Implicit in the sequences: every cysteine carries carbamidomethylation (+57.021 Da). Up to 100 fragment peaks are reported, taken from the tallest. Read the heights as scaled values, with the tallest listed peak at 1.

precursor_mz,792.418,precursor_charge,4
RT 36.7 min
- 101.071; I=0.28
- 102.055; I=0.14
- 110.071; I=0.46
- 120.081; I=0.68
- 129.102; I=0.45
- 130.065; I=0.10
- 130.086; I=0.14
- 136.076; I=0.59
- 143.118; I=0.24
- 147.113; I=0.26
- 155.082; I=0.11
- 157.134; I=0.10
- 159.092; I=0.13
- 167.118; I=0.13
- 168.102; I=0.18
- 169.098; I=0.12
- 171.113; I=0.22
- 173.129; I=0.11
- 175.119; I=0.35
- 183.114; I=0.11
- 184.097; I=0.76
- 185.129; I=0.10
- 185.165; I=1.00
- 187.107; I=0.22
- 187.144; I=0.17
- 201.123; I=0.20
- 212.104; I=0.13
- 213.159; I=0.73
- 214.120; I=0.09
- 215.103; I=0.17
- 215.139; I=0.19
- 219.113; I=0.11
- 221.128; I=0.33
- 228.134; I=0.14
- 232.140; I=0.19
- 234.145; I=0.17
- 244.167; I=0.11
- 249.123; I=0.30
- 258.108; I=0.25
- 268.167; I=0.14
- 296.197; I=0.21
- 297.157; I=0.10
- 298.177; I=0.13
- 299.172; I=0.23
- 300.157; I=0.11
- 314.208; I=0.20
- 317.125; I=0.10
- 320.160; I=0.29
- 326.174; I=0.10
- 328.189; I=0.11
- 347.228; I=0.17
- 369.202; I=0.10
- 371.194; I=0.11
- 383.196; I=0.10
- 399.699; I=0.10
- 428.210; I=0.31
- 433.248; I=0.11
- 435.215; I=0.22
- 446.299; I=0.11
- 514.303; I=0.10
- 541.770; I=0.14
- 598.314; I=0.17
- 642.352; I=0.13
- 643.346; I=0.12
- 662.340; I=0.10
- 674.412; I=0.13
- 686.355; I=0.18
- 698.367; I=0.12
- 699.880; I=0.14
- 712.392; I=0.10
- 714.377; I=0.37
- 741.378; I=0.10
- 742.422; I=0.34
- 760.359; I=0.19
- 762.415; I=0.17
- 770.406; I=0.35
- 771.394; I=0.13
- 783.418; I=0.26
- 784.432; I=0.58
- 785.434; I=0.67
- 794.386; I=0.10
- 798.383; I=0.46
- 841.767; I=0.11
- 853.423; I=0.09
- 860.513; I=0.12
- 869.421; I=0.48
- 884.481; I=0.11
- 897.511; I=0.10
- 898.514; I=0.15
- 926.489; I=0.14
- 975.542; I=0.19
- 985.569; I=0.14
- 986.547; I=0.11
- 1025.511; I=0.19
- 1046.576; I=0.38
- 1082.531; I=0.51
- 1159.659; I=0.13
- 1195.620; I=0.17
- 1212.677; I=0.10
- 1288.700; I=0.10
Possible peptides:
1. VLTFALSEEVRPQDTVSVIGGVAGGSK(+100.02)HGR (0.90)
Chemical formula: C137H224N40O46
Explained intensity: 35%
Backbone bonds with an ion: 10 of 29
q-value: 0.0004
Source protein: Puromycin-sensitive aminopeptidase (Npepps, Q11011)
Taxon: Mus musculus
Measured neutral mass: 3165.643 Da
Peak annotations:
  101.071 immonium Q
  102.055 immonium E
  110.071 immonium H
  120.081 immonium F
  175.119 y1
  185.165 a2
  213.159 b2
  214.120 int. GGV
  228.134 int. IGG
  232.140 y2
  296.197 b3-H2O
  314.208 b3
  320.160 int. TFA
  369.202 y3
  399.699 y7(2+)
  433.248 int. LTFA
  435.215 y8(2+)
  514.303 b5-H2O
  541.770 y11(2+)
  598.314 y12(2+)
  798.383 y7
  869.421 y8
  884.481 b16-H2O(2+)
  1025.511 y10
  1082.531 y11
  1195.620 y12

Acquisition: Sampled organism(s): Mus musculus. Conditions of this sample: strain: C57BL/6; material: brain tissue; treatment: sham (saline injection); time: 3 days after surgery; extract: succinyllysine-enriched peptides. enzyme=trypsin. For these measurements the instrument was Q Exactive HF and fragmentation was done by HCD.